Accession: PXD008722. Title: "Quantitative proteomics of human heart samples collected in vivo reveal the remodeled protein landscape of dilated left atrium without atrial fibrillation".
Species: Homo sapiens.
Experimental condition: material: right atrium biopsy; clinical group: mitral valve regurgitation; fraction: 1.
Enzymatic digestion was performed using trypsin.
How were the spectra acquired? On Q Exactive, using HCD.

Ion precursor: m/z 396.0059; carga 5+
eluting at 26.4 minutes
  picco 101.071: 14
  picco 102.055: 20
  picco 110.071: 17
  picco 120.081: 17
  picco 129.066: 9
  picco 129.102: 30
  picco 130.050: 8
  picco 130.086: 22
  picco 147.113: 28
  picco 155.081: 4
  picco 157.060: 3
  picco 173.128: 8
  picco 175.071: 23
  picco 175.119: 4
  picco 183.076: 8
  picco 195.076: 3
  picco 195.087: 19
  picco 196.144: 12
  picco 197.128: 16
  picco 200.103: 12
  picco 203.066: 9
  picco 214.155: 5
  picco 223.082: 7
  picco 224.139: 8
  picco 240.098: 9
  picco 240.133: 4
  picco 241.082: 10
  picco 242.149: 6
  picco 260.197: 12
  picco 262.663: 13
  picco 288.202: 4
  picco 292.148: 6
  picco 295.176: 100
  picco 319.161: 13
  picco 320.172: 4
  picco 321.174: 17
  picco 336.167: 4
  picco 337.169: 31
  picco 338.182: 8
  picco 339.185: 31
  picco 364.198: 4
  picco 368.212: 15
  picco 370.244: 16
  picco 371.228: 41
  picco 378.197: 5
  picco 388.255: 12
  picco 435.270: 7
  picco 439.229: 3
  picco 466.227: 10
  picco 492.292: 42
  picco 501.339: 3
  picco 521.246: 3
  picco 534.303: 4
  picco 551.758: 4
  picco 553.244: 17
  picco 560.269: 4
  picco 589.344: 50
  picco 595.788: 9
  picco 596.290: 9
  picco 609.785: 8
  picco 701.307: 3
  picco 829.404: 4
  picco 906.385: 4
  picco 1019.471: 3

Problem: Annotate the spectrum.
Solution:
y1	147.113
y2	260.197
y3	388.255
y4	501.339
b2	200.103
b6	701.307
b7	829.404
b9 2+	553.244
b10 2+	609.785
y1-H2O	129.102
y1-NH3	130.086
y3-H2O	370.244
y3-NH3	371.228
b2-NH3	183.076
immonium Q	101.071
immonium E	102.055

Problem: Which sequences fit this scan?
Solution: AQKDEEKM(+15.99)EIQEIQLK
Assignment confidence: 0.99